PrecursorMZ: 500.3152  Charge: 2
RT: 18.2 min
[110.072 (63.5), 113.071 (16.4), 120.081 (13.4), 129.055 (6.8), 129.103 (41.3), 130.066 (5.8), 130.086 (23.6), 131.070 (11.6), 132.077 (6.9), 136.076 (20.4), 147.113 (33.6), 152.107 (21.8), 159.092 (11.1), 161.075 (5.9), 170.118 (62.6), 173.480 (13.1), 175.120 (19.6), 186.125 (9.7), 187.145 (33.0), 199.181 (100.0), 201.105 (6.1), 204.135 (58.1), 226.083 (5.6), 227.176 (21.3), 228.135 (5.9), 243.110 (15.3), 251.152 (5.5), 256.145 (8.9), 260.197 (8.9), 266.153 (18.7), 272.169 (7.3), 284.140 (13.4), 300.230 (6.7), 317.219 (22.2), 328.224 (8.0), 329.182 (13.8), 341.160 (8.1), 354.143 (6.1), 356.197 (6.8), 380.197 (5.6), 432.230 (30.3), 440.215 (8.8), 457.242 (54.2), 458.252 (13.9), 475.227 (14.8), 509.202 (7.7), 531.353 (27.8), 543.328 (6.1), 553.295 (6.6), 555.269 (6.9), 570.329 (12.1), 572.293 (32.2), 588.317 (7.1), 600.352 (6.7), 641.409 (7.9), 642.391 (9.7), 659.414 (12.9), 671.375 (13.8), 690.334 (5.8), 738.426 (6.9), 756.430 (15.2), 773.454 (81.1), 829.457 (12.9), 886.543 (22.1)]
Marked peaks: 129.10: y1-18; 130.09: y1-17; 147.11: y1; 186.13: y2-18; 199.18: a2; 204.14: y2; 227.18: b2; 317.22: y3; 356.20: int. LNQ; 457.24: int. NQK(hib); 531.35: y4; 570.33: int. LNQK(hib); 642.39: y5-17; 659.41: y5; 756.43: y6-17; 773.45: y6; 886.54: y7
Putative peptide: LLNQK(hib)LGK
Estimated probability: 90%
Modified residues: hydroxyisobutyrylation on K5
Molecular formula: C45H82N12O13
Theoretical neutral mass: 998.6124 Da
Mass error: +3.4 ppm
Cleavages seen: 7 of 7
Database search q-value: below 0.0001
Protein's organism: Mus musculus
Precursor neutral mass: 998.616 Da
Residues whose order the peaks leave open: none

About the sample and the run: The material is from Mus musculus. Digestion enzyme: trypsin. Instrument: Q Exactive Plus (fragmentation by HCD).